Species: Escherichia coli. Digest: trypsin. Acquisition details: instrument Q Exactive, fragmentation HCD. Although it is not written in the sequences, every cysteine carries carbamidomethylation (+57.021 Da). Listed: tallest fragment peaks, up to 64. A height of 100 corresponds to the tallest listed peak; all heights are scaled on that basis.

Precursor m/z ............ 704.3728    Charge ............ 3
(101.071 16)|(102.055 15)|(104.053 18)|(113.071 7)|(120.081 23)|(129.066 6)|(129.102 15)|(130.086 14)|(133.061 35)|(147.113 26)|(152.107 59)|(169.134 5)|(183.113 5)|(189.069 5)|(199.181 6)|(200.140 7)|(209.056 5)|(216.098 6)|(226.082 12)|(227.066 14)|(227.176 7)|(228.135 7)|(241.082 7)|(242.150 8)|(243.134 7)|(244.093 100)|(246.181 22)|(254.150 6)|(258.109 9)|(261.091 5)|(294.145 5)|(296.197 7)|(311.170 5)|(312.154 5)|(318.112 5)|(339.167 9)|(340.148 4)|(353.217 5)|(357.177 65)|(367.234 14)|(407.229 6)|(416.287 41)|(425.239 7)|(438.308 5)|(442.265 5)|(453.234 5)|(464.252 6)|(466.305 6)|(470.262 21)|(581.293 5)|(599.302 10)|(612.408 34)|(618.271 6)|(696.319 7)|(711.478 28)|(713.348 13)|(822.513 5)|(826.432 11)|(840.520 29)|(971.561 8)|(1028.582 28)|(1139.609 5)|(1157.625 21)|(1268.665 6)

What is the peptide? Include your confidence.
DQLLENLQEGMEVK(cr)GIVK, probability 0.99

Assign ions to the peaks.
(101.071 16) immonium Q|(102.055 15) immonium E|(104.053 18) immonium M|(113.071 7) unassigned|(120.081 23) unassigned|(129.066 6) unassigned|(129.102 15) y1-H2O|(130.086 14) y1-NH3|(133.061 35) unassigned|(147.113 26) y1|(152.107 59) unassigned|(169.134 5) unassigned|(183.113 5) unassigned|(189.069 5) int. GM|(199.181 6) int. LL-CO|(200.140 7) int. NL-CO|(209.056 5) unassigned|(216.098 6) a2|(226.082 12) b2-H2O|(227.066 14) b2-NH3|(227.176 7) int. LL|(228.135 7) int. NL|(241.082 7) unassigned|(242.150 8) int. QL|(243.134 7) int. LE|(244.093 100) b2|(246.181 22) y2|(254.150 6) int. K(cr)G|(258.109 9) int. QE|(261.091 5) int. ME|(294.145 5) unassigned|(296.197 7) int. VK(cr)|(311.170 5) unassigned|(312.154 5) unassigned|(318.112 5) int. EGM|(339.167 9) b3-H2O|(340.148 4) b3-NH3|(353.217 5) int. VK(cr)G|(357.177 65) b3|(367.234 14) int. K(cr)GI|(407.229 6) int. EVK(cr)-H2O|(416.287 41) y4|(425.239 7) int. EVK(cr)|(438.308 5) unassigned|(442.265 5) a4|(453.234 5) b4-NH3|(464.252 6) unassigned|(466.305 6) int. VK(cr)GI|(470.262 21) b4|(581.293 5) b5-H2O|(599.302 10) b5|(612.408 34) y5|(618.271 6) unassigned|(696.319 7) b6-NH3|(711.478 28) y6|(713.348 13) b6|(822.513 5) y7-H2O|(826.432 11) b7|(840.520 29) y7|(971.561 8) y8|(1028.582 28) y9|(1139.609 5) y10-H2O|(1157.625 21) y10|(1268.665 6) y11-NH3

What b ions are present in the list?
b2, b3, b4, b5, b6 and b7.

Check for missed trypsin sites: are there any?
Missed cleavages: none.

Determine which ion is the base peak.
m/z 244.093, ion b2, the first 2 residues (DQ), charge 1+.